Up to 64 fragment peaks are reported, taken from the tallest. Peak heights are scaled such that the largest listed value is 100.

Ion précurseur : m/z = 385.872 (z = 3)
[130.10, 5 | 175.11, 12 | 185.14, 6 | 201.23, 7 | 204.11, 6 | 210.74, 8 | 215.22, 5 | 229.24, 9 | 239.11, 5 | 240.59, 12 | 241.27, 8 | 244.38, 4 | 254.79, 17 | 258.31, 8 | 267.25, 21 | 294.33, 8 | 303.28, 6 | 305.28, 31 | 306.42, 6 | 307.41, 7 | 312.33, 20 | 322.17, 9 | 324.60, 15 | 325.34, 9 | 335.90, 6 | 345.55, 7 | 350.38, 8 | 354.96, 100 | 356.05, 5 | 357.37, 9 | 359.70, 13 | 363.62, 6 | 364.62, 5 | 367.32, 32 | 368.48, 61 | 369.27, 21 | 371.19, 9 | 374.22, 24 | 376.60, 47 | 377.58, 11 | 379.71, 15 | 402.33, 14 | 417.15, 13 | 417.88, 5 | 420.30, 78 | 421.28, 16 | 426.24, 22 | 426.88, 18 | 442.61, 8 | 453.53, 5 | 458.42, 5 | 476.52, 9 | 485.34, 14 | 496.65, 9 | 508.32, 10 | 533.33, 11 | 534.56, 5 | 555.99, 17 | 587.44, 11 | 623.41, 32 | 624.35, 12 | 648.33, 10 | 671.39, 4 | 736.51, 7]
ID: SVHLADIDTGK (prob. 0.99)
Mods: none; Calculated mass: 1154.5932 Da; Backbone bonds with an ion: 6 of 10; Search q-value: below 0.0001; Order not shown by the fragments: S1-V2, H3-A5, G10-K11
Fragment matches: 420.30 y4, 368.48 b7 2+, 623.41 b6, 305.28 y3, 426.24 b8 2+, 267.25 y5 2+, 312.33 b6 2+, 254.79 b5 2+, 421.28 y4 iso1, 485.34 y9 2+, 402.33 y4-H2O, 417.15 y8 2+ or b8-H2O 2+, 624.35 b6 iso1, 533.33 y5, 648.33 y6, 508.32 b5, 736.51 b7, 204.11 y2

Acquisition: Organisms in this study: Bathymodiolus thermophilus and Bathymodiolus azoricus. Experimental condition: material: gill tissue. Protease used: trypsin. MS2 resolution: low (0.5 m/z tolerance).